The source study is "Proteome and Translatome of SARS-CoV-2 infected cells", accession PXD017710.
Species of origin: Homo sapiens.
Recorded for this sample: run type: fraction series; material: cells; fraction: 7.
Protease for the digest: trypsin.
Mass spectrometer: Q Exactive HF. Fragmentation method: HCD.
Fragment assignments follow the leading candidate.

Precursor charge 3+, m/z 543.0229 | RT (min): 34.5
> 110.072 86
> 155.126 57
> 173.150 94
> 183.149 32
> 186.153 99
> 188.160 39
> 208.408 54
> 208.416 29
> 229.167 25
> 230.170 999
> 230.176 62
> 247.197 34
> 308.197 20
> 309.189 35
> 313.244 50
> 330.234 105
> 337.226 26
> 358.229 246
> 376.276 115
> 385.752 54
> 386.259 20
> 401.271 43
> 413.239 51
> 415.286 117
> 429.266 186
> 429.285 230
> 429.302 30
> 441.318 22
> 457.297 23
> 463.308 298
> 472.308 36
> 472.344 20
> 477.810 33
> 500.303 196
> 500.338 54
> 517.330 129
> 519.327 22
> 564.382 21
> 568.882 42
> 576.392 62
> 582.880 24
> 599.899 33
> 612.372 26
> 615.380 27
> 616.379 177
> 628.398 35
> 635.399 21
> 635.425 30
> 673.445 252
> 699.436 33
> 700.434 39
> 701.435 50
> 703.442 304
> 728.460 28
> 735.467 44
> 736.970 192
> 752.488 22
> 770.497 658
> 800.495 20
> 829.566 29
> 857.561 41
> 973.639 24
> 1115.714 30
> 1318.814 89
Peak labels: 376.276: y1+ +K[TMT6plex], 463.308: y2+ +S, 576.392: y3+ +I, 673.445: y4+ +P, 337.226: y4++, 770.497: y5+ +P, 385.752: y5++, 564.382: y6++ +K[TMT6plex], 599.899: y7++ +A, 358.229: b1+ +[TMT6plex]-Q, 429.266: b2+ +A, 500.303: b3+ +A, 857.561: b4+ +K[TMT6plex], 429.285: b4++, 477.810: b5++ +P, 582.880: b7++ +PI, 752.488: y5-H2O+, 517.330: b6-H2O++, 330.234: a1+, 401.271: a2+, 472.308: a3+, 829.566: a4+, 308.197: internal-PPI, 429.302: internal-AK[TMT6plex], 500.338: internal-AAK[TMT6plex], 230.170: tag ion
ID: [TMT6plex]-QAAK[TMT6plex]PPISK[TMT6plex] (firm, 99%)
Formula: C66[13C]12H134N15[15N]3O18
Precursor mass error: +1.9 ppm
Matched intensity: 64%
Backbone bonds with an ion: 8 of 8
From protein: ATPase family AAA domain-containing protein 2 (ATAD2, Q6PL18)
Taxon: Homo sapiens
Precursor neutral mass: 1626.047 Da
Order taken from the database: none